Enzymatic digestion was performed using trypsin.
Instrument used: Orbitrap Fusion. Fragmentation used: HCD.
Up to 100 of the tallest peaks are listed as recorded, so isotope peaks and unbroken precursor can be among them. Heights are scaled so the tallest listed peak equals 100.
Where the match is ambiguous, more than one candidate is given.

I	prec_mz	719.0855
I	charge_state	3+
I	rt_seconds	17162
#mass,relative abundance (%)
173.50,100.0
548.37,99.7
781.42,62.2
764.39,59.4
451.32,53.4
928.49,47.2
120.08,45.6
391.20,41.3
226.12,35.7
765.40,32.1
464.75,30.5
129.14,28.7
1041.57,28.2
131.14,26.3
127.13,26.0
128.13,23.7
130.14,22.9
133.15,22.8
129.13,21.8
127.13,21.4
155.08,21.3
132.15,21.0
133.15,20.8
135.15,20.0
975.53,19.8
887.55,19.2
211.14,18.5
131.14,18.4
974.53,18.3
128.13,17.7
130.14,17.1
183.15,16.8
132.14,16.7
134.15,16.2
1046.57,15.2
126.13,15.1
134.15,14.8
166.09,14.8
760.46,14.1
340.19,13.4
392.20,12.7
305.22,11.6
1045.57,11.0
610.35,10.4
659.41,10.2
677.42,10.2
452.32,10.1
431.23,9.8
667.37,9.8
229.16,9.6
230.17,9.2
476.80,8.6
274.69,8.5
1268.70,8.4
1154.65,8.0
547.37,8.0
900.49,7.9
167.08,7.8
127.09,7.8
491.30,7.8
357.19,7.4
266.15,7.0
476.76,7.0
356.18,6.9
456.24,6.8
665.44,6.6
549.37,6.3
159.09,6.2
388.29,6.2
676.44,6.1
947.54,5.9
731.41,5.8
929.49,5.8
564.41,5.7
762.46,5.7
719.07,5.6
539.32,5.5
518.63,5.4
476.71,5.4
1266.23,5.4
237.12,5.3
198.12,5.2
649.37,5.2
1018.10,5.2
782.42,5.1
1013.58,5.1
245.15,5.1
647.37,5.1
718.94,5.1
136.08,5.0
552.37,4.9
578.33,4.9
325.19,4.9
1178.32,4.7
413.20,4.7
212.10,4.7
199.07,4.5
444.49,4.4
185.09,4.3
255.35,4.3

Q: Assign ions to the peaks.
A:
120.08: Imm-F
126.13: reporter
127.13: reporter
127.13: reporter
128.13: reporter
128.13: reporter
129.13: reporter
129.14: reporter
130.14: reporter
130.14: reporter
131.14: reporter
131.14: reporter
132.14: reporter
132.15: reporter
133.15: reporter
133.15: reporter
134.15: reporter
134.15: reporter
135.15: reporter
183.15: int(PL-CO)
211.14: int(PL)
212.10: int(NP)
274.69: y2(2+)
305.22: intact tag
325.19: int(INP)
340.19: int(PLE)
451.32: y1
452.32: y1 13C
539.32: b2
548.37: y2
549.37: y2 13C
610.35: b3
659.41: y3-H2O
667.37: b4
677.42: y3
764.39: b5-NH3
765.40: b5-NH3 13C
781.42: b5
782.42: b5 13C
887.55: y5
900.49: a6
928.49: b6
929.49: b6 13C
1013.58: a7
1041.57: b7
1154.65: b8
1268.70: b9

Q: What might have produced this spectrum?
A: [TMTpro]-FSAGNFLINPLEPK[TMTpro] (prob. 0.99)

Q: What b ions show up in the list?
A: b2, b3, b4, b5, b6, b7, b8 and b9.

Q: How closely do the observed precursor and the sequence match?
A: The theoretical value, m/z 719.0851, yields a relative error of +0.6 ppm.

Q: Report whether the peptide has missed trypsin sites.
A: The peptide contains none.

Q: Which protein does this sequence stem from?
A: SRSF protein kinase 1 (Srpk1, O70551), residues 466 to 479.